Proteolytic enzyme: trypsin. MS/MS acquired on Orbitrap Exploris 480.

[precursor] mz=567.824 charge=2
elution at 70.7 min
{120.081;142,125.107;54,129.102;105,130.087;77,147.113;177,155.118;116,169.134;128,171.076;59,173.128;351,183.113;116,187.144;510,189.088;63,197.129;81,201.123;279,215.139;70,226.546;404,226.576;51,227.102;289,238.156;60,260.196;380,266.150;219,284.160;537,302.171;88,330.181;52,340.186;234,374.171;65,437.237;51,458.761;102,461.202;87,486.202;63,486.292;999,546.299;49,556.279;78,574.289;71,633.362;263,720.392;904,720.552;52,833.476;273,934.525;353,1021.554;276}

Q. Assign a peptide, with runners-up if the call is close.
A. LSTISFPEIK
Match probability: 0.99

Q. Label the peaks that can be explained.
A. 486.29 is y4 | 720.39 is y6 | 284.16 is b3-H2O | 187.14 is internal TI-CO | 260.20 is y2 | 934.53 is y8 | 173.13 is a2 | 227.10 is internal PE | 201.12 is b2 | 1021.55 is y9 | 833.48 is y7 | 633.36 is y5 | 340.19 is internal PEI | 147.11 is y1 | 120.08 is immonium F | 183.11 is b2-H2O | 129.10 is y1-H2O | 458.76 is y8-H2O(2+) | 302.17 is b3 | 461.20 is internal SFPE | 197.13 is internal TI-H2O | 130.09 is y1-NH3 | 215.14 is internal TI | 374.17 is internal FPE | 189.09 is internal ST | 171.08 is internal ST-H2O

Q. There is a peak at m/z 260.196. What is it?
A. m/z 260.196: y2, the last 2 residues (IK), charge 1+.

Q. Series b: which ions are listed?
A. b2 and b3.

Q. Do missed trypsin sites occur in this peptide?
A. None.